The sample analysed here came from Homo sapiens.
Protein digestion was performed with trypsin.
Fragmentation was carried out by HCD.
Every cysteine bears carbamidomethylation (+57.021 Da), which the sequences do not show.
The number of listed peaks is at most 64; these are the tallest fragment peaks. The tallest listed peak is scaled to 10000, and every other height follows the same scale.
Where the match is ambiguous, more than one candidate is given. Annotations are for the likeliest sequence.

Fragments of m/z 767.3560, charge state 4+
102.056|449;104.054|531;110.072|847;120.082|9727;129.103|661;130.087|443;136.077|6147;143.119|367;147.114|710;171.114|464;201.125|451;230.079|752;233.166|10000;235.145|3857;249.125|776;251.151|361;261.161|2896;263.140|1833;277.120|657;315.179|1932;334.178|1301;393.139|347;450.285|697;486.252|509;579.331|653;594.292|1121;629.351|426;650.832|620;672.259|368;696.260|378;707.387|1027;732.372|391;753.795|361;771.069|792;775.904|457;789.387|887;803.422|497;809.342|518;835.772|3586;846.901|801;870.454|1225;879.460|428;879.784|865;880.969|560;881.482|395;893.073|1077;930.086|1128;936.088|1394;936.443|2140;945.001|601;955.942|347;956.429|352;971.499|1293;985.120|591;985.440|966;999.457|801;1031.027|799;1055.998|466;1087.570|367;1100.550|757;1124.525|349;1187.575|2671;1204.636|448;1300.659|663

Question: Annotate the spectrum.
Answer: [(102.056, "imm. E"), (104.054, "imm. M"), (110.072, "imm. H"), (120.082, "imm. F"), (129.103, "y1-H2O"), (130.087, "y1-NH3"), (136.077, "imm. Y"), (147.114, "y1"), (201.125, "internal LS"), (230.079, "internal N[Deamidated]N"), (233.166, "a2"), (249.125, "internal FE-CO"), (251.151, "internal HL"), (261.161, "b2"), (277.120, "internal FE"), (450.285, "y3"), (486.252, "y7²⁺"), (579.331, "y4"), (594.292, "y9²⁺"), (650.832, "y10²⁺"), (707.387, "y5"), (732.372, "y11²⁺"), (789.387, "y12²⁺"), (846.901, "y13²⁺"), (870.454, "y6"), (893.073, "y22³⁺"), (936.088, "y23³⁺"), (955.942, "y15²⁺"), (956.429, "b8"), (971.499, "y7"), (985.120, "y24³⁺"), (999.457, "y16²⁺"), (1055.998, "y17²⁺"), (1100.550, "y8"), (1124.525, "y18²⁺"), (1187.575, "y9"), (1300.659, "y10")]

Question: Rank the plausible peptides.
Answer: LFEGENEHLSSMN[Deamidated]NYLSETYQEFRK [90%]; else LFEGENEHLSSMNN[Deamidated]YLSETYQEFRK [5%]
The site of the modification is ambiguous.

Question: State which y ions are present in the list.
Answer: y1, y3, y4, y5, y6, y7, y8, y9, y10, y11, y12, y13, y15, y16, y17, y18, y22, y23 and y24.